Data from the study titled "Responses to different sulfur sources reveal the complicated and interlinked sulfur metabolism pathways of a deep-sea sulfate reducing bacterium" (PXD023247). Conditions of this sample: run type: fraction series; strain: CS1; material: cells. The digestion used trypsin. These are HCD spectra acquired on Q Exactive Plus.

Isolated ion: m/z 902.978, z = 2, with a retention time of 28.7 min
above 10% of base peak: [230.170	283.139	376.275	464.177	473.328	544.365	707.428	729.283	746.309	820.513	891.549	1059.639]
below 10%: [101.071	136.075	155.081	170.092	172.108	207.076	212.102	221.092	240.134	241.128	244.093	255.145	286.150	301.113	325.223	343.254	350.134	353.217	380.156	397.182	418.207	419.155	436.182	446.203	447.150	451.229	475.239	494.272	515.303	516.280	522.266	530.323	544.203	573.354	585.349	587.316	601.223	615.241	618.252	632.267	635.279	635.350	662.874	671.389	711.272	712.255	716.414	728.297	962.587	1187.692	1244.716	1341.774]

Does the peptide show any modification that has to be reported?
Yes, namely a TMT 6/10/11-plex tag on K15.

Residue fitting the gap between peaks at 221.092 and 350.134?
Gap: 129.042 | Match: glutamate (E) | Residue mass: 129.043

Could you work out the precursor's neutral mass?
1803.941 Da, where the mass equals 2 times (m/z − 1.00728).

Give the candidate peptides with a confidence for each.
YGENPGQPAALYAPK(+229.16)
Confidence: 99%

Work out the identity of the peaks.
- 473.328: y(2)
- 1059.639: y(8)
- 283.139: int. PGQ
- 544.365: y(3)
- 707.428: y(4)
- 729.283: b(7)-NH3
- 746.309: b(7)
- 820.513: y(5)
- 376.275: y(1)
- 464.177: b(4)
- 891.549: y(6)
- 230.170: intact tag
- 671.389: y(11)²⁺
- 136.075: imm. Y
- 301.113: int. GEN
- 221.092: b(2)
- 397.182: int. NPGQ
- 601.223: b(6)-NH3
- 350.134: b(3)
- 240.134: int. PAA
- 618.252: b(6)
- 530.323: y(8)²⁺
- 353.217: int. PAAL
- 522.266: int. PGQPAA
- 244.093: int. EN
- 587.316: int. PAALYA
- 962.587: y(7)
- 516.280: int. PAALY
- 1341.774: y(11)
- 155.081: int. PG
- 212.102: int. NP
- 101.071: imm. Q
- 544.203: b(5)-NH3
- 662.874: y(11)-NH3²⁺
- 447.150: b(4)-NH3
- 728.297: b(7)-H2O
- 1244.716: y(10)
- 451.229: int. PGQPA
- 436.182: a(4)
- 1187.692: y(9)

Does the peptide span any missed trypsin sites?
Missed cleavages: none.

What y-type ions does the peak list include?
y1, y2, y3, y4, y5, y6, y7, y8, y9, y10 and y11.

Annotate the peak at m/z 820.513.
The peak at m/z 820.513 comes from y(5), that is, the last 5 residues (LYAPK), charge 1+.

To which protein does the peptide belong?
IMP cyclohydrolase (DQK91_04830, A0A6P1ZNU9), residues 47 to 61.